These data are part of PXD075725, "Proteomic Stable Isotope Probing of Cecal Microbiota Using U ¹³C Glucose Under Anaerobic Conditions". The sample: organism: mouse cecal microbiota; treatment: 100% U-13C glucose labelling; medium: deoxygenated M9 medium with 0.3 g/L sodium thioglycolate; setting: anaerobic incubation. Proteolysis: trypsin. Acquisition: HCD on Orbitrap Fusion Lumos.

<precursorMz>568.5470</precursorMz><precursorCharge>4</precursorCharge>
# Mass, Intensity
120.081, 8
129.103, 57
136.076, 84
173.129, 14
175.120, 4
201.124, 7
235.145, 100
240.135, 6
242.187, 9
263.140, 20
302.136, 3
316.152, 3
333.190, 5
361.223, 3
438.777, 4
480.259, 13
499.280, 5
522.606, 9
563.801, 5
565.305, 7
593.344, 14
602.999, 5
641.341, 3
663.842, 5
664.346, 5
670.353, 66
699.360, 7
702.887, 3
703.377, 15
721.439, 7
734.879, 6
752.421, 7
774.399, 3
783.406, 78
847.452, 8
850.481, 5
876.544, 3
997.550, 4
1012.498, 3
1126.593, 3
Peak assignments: 175.120 is y1 +R | 333.190 is y3 +AS | 480.259 is y4 +F | 593.344 is y5 +L | 721.439 is y6 +K | 361.223 is y6(2+) | 850.481 is y7 +E | 997.550 is y8 +F | 499.280 is y8(2+) | 1126.593 is y9 +E | 563.801 is y9(2+) | 663.842 is y11(2+) +AE | 699.360 is y12(2+) +A | 734.879 is y13(2+) +A | 783.406 is y14(2+) +P | 522.606 is y14(3+) | 847.452 is y15(2+) +K | 565.305 is y15(3+) | 602.999 is y16(3+) +I | 641.341 is y17(3+) +D | 670.353 is y18(3+) +S | 703.377 is y19(3+) +V | 263.140 is b2 +YV | 774.399 is y14-H2O(2+) | 235.145 is a2 | 240.135 is int(PAA) | 242.187 is int(IK) | 302.136 is int(VSD) | 316.152 is int(SDI) | 120.081 is immonium F | 136.076 is immonium Y | 664.346 is y11(2+)+i
Best hit: YVSDIKPAAAEEFEKLFASR (99%)
Modified residues: none; Formula: C104H159N25O32; Monoisotopic mass: 2270.1583 Da; Share of listed intensity explained: 84%; Neutral mass: 2270.159 Da; Order not fixed by the main ion series: A10-E11, A18-S19